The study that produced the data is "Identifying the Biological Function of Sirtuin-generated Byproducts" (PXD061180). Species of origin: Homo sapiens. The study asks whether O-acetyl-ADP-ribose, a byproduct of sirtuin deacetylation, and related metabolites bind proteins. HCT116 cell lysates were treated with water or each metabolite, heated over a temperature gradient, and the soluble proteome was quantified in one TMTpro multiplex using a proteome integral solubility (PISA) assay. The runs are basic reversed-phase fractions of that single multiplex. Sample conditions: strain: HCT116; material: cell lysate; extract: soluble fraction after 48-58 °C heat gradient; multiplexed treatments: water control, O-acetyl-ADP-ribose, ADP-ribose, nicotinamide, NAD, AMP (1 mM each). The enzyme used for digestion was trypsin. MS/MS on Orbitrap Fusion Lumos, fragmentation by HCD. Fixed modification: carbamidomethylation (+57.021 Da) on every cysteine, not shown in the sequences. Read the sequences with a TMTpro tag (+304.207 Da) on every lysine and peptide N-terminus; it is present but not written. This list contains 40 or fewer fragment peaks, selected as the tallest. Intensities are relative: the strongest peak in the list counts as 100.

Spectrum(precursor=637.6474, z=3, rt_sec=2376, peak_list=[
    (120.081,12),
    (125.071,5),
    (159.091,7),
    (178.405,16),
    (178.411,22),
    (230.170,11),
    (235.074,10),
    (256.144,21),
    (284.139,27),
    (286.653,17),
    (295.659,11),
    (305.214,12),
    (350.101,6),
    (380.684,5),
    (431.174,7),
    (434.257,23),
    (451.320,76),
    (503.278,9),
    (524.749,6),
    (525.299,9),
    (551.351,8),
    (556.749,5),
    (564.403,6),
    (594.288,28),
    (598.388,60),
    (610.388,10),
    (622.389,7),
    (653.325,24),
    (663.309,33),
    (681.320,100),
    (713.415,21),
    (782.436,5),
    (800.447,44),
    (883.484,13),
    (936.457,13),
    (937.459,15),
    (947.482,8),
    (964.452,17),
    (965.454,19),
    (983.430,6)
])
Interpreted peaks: [(120.081, "imm. F"), (159.091, "imm. W"), (235.074, "internal M(+15.99)S"), (256.144, "internal PW-CO"), (284.139, "internal PW"), (305.214, "cleaved tag"), (350.101, "internal M(+15.99)SD"), (431.174, "internal PWM(+15.99)"), (434.257, "b1"), (451.320, "y1"), (594.288, "b2"), (598.388, "y2"), (653.325, "a3"), (663.309, "b3-H2O"), (681.320, "b3"), (713.415, "y3"), (782.436, "y4-H2O"), (800.447, "y4"), (883.484, "y5-CH4SO"), (936.457, "a5"), (937.459, "a5 13C"), (947.482, "y5"), (964.452, "b5"), (965.454, "b5 13C")]
Sequence: ECSPWM(+15.99)SDFK
Confidence: almost certain, 99%
PTMs: oxidation on M6; Calculated mass: 1909.9200 Da; Error: +0.2 ppm; Matched intensity: 80%; Backbone bonds with an ion: 8 of 9; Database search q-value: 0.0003; Protein match: DNA-dependent protein kinase catalytic subunit (PRKDC, P78527); Measured neutral mass: 1909.920 Da